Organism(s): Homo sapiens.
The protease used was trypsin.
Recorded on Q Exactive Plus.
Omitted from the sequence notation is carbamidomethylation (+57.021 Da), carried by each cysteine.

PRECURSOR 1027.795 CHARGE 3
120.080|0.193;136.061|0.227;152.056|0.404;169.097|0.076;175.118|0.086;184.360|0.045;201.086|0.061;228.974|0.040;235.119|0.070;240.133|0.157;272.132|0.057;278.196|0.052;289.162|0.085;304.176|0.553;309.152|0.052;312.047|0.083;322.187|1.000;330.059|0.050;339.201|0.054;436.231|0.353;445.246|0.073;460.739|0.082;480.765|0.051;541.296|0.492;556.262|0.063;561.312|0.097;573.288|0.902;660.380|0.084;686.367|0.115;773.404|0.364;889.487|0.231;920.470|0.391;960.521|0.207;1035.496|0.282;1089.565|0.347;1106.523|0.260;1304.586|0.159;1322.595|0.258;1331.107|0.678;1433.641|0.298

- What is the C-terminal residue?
  Arginine (R)

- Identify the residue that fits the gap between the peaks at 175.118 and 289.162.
  The interval measures 114.044 and matches asparagine (N), residue mass 114.043.

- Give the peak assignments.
  322.19 [b(3)], 573.29 [y(4)], 304.18 [b(3)-H2O], 920.47 [y(7)], 773.40 [y(6)], 436.23 [y(3)], 1089.57 [b(12)], 1433.64 [y(12)-H3PO4], 1035.50 [y(8)], 1106.52 [y(9)], 889.49 [b(10)], 960.52 [b(11)], 120.08 [Imm-F], 1304.59 [y(11)-H3PO4], 240.13 [internal PAA], 686.37 [y(5)], 561.31 [b(6)], 175.12 [y(1)], 289.16 [y(2)], 660.38 [b(7)], 460.74 [y(7)++], 169.10 [internal PA], 445.25 [b(10)++], 235.12 [internal HP], 556.26 [y(4)-NH3], 201.09 [internal AE], 272.13 [y(2)-NH3], 339.20 [internal PAAV], 480.77 [b(11)++]

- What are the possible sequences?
  ALHPAAVSAAAEFENAES(+79.97)EADFSIHFNR, 99%

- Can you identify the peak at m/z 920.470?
  What appears at m/z 920.470 is y(7), namely the last 7 residues (FSIHFNR), charge 1+.

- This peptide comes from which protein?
  Centrosomal protein of 170 kDa (CEP170, Q5SW79), residues 1543 to 1570 (not unique: other genes encoding it, 1).

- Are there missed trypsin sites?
  The peptide contains none.

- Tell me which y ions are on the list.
  y1, y2, y3, y4, y5, y6, y7, y8 and y9.